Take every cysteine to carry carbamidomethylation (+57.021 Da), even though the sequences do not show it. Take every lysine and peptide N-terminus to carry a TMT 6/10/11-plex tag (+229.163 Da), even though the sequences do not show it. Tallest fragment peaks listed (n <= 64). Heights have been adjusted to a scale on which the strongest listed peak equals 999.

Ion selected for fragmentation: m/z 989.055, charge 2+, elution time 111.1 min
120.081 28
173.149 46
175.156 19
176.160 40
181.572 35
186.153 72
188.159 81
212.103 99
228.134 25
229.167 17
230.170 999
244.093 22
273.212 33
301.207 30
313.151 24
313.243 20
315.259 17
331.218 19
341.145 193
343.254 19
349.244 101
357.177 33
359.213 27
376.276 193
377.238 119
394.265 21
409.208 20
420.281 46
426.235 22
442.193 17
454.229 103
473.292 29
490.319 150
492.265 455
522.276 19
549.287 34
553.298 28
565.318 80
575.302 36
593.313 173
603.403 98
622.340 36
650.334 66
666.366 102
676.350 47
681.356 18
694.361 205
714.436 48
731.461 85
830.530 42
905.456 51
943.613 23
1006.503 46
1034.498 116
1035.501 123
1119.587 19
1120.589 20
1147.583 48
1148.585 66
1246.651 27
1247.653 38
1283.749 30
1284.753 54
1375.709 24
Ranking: {"FDTTPNELVQLNK": "99%"}
Formula: C83[13C]8H147N19[15N]2O27
Matched intensity: 84%
Backbone bonds with an ion: 11 of 12
Protein match: Oxidation resistance protein 1 (Oxr1, Q4KMM3)
Species: Mus musculus
Assigned peaks:
120.08 Imm-F
212.10 PN internal
228.13 VQ internal
230.17 whole tag
244.09 NE internal
313.15 TPN internal
341.15 PNE internal
349.24 a1
357.18 NEL internal
376.28 y1
377.24 b1
442.19 TPNE internal
454.23 PNEL internal
473.29 y2-NH3
490.32 y2
492.27 b2
553.30 PNELV internal
565.32 a3
575.30 b3-H2O
593.31 b3
603.40 y3
666.37 a4
676.35 b4-H2O
681.36 PNELVQ internal
694.36 b4
714.44 y4-NH3
731.46 y4
830.53 y5
905.46 b6
943.61 y6
1006.50 a7
1034.50 b7
1035.50 b7 isotope
1119.59 a8
1120.59 a8 isotope
1147.58 b8
1148.59 b8 isotope
1246.65 b9
1247.65 b9 isotope
1283.75 y9

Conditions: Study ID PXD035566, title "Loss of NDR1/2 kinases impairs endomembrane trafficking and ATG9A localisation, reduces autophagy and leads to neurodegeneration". This sample is of Mus musculus origin. Proteolysis: trypsin. The mass spectrometer used was Orbitrap Eclipse, with HCD as the fragmentation method.